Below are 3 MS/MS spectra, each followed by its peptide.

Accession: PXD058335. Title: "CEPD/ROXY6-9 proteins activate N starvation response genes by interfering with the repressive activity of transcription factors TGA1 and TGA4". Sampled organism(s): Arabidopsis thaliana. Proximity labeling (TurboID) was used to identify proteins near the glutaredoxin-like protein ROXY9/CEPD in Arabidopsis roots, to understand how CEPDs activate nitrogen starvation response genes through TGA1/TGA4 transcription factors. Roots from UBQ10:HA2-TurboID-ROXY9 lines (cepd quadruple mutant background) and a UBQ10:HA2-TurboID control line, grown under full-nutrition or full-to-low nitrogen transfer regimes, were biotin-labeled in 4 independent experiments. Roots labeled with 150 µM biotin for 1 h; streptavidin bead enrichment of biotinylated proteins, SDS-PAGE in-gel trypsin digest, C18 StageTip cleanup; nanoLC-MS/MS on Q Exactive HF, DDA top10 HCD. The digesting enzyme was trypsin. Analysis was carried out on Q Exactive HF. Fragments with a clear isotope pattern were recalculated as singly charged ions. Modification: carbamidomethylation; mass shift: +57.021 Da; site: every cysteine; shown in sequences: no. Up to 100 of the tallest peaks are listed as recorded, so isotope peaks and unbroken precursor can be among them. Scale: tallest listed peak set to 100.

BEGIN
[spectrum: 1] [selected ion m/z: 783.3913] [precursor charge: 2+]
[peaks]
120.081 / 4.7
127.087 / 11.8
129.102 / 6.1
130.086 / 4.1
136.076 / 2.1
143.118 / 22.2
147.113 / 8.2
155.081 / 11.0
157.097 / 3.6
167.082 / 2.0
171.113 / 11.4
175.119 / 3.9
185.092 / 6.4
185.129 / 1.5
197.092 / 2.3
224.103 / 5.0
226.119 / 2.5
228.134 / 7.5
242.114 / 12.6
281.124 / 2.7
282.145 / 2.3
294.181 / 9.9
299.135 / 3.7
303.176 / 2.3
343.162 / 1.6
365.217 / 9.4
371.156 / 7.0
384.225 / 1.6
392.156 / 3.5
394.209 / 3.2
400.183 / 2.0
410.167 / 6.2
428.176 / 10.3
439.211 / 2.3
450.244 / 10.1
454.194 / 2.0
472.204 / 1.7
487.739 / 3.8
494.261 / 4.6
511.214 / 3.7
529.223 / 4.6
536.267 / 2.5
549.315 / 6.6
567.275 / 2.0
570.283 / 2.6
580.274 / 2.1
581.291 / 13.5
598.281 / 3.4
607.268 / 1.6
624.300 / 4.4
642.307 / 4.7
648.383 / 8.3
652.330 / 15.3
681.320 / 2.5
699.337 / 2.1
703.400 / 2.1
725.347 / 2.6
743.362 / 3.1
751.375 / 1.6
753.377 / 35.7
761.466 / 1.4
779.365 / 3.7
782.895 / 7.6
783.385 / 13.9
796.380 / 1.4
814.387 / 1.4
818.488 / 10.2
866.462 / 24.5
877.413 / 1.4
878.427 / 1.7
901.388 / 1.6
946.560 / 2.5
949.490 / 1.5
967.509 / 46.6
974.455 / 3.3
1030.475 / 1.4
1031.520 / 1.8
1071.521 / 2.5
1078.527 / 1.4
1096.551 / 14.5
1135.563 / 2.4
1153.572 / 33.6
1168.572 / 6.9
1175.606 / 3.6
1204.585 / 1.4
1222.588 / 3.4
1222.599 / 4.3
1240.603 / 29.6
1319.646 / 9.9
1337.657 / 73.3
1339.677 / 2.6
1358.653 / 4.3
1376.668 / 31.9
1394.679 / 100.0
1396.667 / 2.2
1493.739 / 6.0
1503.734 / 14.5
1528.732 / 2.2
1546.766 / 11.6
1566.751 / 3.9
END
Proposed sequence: AVGPSGETLTASEAFK isolated at M+1 [0.90]
Modified residues: none | Molecular formula: C68H109N17O25 | Residues the ladder does not order: none
Annotated peaks: 147.113 = y1; 294.181 = y2; 365.217 = y3; 494.261 = y4; 581.291 = y5; 652.330 = y6; 753.377 = y7; 866.462 = y8; 967.509 = y9; 1096.551 = y10; 1153.572 = y11; 1240.603 = y12; 1337.657 = y13; 1394.679 = y14; 1493.739 = y15; 171.113 = b2; 228.134 = b3; 598.281 = b7; 699.337 = b8; 1071.521 = b12; 129.102 = y1-18; 130.086 = y1-17; 949.490 = y9-18; 1135.563 = y11-18; 1222.599 = y12-18; 1319.646 = y13-18; 1376.668 = y14-18; 394.209 = b5-18; 580.274 = b7-18; 681.320 = b8-18; 143.118 = a2; 782.895 = precursor^2; 127.087 = int(GP-28); 155.081 = int(GP); 157.097 = int(VG); 167.082 = int(PS-18); 185.092 = int(PS); 224.103 = int(GPS-18); 242.114 = int(GPS); 299.135 = int(GPSG); 371.156 = int(PSGE); 472.204 = int(PSGET); 120.081 = Imm-F

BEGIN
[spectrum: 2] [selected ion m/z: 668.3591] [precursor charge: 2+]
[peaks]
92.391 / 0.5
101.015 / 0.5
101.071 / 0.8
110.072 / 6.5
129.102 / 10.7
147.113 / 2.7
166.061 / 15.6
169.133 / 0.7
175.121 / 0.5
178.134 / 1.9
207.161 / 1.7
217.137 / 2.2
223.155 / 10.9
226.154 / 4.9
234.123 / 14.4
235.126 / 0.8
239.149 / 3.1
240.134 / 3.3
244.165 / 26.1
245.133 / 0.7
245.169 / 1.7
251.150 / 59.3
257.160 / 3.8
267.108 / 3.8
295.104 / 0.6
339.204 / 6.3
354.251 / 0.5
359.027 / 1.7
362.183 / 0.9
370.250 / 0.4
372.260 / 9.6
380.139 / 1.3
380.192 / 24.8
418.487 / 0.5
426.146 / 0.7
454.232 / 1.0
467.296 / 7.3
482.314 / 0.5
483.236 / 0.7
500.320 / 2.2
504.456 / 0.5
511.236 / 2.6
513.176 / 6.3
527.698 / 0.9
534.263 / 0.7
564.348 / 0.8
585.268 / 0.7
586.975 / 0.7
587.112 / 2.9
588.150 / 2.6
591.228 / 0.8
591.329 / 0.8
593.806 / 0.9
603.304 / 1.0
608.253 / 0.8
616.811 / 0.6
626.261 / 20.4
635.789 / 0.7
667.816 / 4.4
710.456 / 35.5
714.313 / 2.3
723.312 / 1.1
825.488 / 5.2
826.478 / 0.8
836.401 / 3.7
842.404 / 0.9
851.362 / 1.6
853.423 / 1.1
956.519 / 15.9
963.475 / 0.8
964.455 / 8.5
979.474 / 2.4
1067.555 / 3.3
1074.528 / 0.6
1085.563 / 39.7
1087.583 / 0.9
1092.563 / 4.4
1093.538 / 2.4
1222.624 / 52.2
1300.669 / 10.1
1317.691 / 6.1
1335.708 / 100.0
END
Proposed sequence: LHEMDPLQKPK [0.99]
Modified residues: none | Molecular formula: C59H98N16O17S | Residues the ladder does not order: none
Annotated peaks: 147.113 = y1; 244.165 = y2; 372.260 = y3; 500.320 = y4; 710.456 = y6; 825.488 = y7; 956.519 = y8; 1085.563 = y9; 1222.624 = y10; 251.150 = b2; 380.192 = b3; 511.236 = b4; 626.261 = b5; 723.312 = b6; 836.401 = b7; 964.455 = b8; 129.102 = y1-18; 226.154 = y2-18; 354.251 = y3-18; 1067.555 = y9-18; 603.304 = y10-17^2; 362.183 = b3-18; 608.253 = b5-18; 1074.528 = b9-18; 223.155 = a2; 483.236 = a4; 1335.708 = precursor; 257.160 = int(QK); 267.108 = int(HE); 339.204 = int(PLQ); 454.232 = int(DPLQ); 467.296 = int(PLQK); 513.176 = int(HEMD); 564.348 = int(PLQKP); 101.071 = Imm-Q; 110.072 = Imm-H; 245.169 = y2 isotope

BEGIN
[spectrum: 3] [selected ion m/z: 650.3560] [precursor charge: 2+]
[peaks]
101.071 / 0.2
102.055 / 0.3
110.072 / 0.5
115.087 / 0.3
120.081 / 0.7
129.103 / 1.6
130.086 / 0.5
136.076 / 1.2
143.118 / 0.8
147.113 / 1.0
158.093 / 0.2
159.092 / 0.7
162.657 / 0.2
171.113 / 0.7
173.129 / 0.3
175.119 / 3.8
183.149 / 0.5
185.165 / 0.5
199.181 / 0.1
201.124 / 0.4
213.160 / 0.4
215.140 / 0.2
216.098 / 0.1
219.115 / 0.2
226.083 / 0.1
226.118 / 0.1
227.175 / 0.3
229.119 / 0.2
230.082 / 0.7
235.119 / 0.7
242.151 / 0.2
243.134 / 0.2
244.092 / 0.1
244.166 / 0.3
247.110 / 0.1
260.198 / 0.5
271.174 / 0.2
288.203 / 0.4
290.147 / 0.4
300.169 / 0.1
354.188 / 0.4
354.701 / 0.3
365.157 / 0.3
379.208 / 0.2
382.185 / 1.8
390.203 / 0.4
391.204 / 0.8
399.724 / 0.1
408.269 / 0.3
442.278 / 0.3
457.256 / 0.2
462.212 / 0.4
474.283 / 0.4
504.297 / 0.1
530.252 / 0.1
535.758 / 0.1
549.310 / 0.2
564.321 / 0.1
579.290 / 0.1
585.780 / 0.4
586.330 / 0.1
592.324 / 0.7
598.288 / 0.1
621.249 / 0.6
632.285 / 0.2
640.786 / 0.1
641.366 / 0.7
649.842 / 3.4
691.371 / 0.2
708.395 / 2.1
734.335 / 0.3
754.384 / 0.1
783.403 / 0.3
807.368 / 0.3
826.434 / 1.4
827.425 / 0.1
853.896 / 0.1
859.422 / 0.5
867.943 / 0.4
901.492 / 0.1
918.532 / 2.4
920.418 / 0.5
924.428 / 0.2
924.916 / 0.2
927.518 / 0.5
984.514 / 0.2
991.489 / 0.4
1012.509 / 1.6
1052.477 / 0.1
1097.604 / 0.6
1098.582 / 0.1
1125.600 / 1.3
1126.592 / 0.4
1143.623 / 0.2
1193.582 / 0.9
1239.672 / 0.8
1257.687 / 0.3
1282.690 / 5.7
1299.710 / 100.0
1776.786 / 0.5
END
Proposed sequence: (-17.03)-QNRPIPHWIR [0.90]
Modified residues: cyclisation to pyroglutamate on the N-terminus | Molecular formula: C60H90N20O13 | Residues the ladder does not order: Q1-N2, P4-I5, P6-H7
Annotated peaks: 175.119 = y1; 288.203 = y2; 474.283 = y3; 708.395 = y5; 354.701 = y5^2; 918.532 = y7; 226.083 = b2; 382.185 = b3; 592.324 = b5; 826.434 = b7; 1012.509 = b8; 1125.600 = b9; 158.093 = y1-17; 271.174 = y2-17; 457.256 = y3-17; 691.371 = y5-17; 586.330 = y9-17^2; 365.157 = b3-17; 462.212 = b4-17; 354.188 = a3; 984.514 = a8; 1097.604 = a9; 1299.710 = precursor; 101.071 = Imm-Q; 110.072 = Imm-H; 159.092 = Imm-W